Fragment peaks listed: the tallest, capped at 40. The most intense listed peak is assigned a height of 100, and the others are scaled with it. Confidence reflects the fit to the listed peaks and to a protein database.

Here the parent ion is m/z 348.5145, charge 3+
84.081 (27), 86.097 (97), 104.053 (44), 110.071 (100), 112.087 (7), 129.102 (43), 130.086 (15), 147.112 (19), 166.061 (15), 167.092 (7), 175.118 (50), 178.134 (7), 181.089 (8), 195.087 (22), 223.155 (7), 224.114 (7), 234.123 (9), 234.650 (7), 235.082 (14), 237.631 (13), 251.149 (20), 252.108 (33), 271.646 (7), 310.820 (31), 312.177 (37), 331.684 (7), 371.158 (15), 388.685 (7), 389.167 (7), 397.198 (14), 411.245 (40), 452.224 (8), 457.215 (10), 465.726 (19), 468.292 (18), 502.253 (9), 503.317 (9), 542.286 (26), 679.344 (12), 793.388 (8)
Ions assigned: {"175.118": "y1", "312.177": "y2", "411.245": "y3", "542.286": "y4", "271.646": "y4++", "679.344": "y5", "793.388": "y6", "397.198": "y6++", "465.726": "y7++", "310.820": "y7+++", "251.149": "b2", "502.253": "b4", "388.685": "y6-NH3++", "457.215": "y7-NH3++", "223.155": "a2", "224.114": "HN-CO internal", "252.108": "HN internal", "389.167": "HNH internal", "86.097": "imm. L/I", "104.053": "imm. M", "110.071": "imm. H", "112.087": "imm. R-NH3"}
Candidate sequences:
1. LHNHMVHR | 0.99
Elemental formula: C44H70N18O10S; Precursor error: -2.5 ppm; Matched intensity: 69%; Bond coverage: 7 of 7; Protein's organism: Homo sapiens; Neutral mass: 1042.522 Da; Order not shown by the fragments: none

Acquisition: The sample analysed here came from Homo sapiens. Nuclear extracts incubated with immobilised DNA baits; on-bead digestion, direct dimethyl labeling (forward/reverse swap) or label-free; nuclear proteomes by FASP with SAX fractionation and UPS2 spike-in; Q Exactive LC-MS/MS. The sample: strain: K562; treatment: none (nuclear proteome); extract: nuclear extract, FASP digest; method: label-free, SAX fractionation; fraction: SAX pH 11. Protease used: trypsin. MS/MS fragmentation: HCD.